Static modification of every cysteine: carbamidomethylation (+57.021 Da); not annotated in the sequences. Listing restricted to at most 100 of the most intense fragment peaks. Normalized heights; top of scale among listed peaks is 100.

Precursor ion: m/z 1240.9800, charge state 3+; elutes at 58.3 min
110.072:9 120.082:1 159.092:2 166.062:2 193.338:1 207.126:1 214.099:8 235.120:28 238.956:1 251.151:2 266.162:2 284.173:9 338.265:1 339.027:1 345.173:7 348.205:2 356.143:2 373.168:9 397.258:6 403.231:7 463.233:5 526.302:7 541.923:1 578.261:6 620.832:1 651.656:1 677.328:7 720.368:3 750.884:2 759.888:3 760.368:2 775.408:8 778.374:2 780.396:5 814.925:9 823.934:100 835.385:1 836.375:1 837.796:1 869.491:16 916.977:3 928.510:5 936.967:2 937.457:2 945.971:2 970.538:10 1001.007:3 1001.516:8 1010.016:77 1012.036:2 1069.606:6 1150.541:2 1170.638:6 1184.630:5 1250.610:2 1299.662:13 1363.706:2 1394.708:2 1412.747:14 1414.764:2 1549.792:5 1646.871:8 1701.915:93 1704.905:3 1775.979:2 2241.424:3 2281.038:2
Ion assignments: {"284.173": "y2", "397.258": "y3", "526.302": "y4", "869.491": "y7", "970.538": "y8", "1069.606": "y9", "1184.630": "y10", "1299.662": "y11", "1412.747": "y12", "775.408": "y13++", "1646.871": "y14", "823.934": "y14++", "916.977": "y15++", "1010.016": "y16++", "266.162": "y2-H2O", "814.925": "y14-H2O++", "1001.007": "y16-H2O++", "207.126": "int PH-CO", "235.120": "int PH", "251.151": "int HL", "345.173": "int WW-CO", "348.205": "int PHL", "373.168": "int WW", "463.233": "int PHLD", "578.261": "int PHLDD", "677.328": "int PHLDDV", "110.072": "imm. H", "120.082": "imm. F", "159.092": "imm. W"}
Putative IDs:
* PWLRTIAERFLYRWWPHLDDVTPFVELHK [0.90]
Mods: none; Elemental formula: C180H258N46O41; Monoisotopic mass: 3719.9518 Da; Mass error: -9.0 ppm; Share of listed intensity explained: 66%; Bonds covered: 13 of 28; From protein: Isopentenyl-diphosphate delta-isomerase 2 (IDI2, Q9BXS1); Location: 195-223; Stretches of unproven order: P1-R13, P23-V25, H28-K29

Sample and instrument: The analysed material came from Homo sapiens. Fragmentation was carried out by HCD.